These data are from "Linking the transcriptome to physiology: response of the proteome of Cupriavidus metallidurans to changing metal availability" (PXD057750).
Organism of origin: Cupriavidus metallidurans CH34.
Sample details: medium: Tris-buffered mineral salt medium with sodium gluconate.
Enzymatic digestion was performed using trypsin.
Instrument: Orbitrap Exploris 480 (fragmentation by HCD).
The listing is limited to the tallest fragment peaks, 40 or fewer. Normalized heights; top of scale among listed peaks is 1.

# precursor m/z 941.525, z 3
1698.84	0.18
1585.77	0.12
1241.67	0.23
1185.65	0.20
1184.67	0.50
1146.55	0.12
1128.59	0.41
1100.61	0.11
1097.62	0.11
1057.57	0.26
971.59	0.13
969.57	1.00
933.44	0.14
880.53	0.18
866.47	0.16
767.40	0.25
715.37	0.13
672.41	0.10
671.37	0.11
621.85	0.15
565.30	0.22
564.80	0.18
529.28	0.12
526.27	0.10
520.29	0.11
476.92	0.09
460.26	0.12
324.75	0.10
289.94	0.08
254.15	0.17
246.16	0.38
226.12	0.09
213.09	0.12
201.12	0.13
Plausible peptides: {"ASLVK(cam)TVDADALVANLSQPSLLVVDAR": 0.35}
Neutral mass: 2821.553 Da
What each peak is:
1698.84	0.18 n/a
1585.77	0.12 n/a
1241.67	0.23 b12+
1185.65	0.20 n/a
1184.67	0.50 y11+
1146.55	0.12 n/a
1128.59	0.41 b11+
1100.61	0.11 n/a
1097.62	0.11 y10+
1057.57	0.26 b10+
971.59	0.13 n/a
969.57	1.00 y9+
933.44	0.14 n/a
880.53	0.18 n/a
866.47	0.16 n/a
767.40	0.25 n/a
715.37	0.13 n/a
672.41	0.10 y6+
671.37	0.11 n/a
621.85	0.15 n/a
565.30	0.22 n/a
564.80	0.18 b11++
529.28	0.12 b10++
526.27	0.10 n/a
520.29	0.11 n/a
476.92	0.09 n/a
460.26	0.12 y4+
324.75	0.10 n/a
289.94	0.08 n/a
254.15	0.17 b3-H2O+
246.16	0.38 y2+
226.12	0.09 int. QP
213.09	0.12 n/a
201.12	0.13 int. SL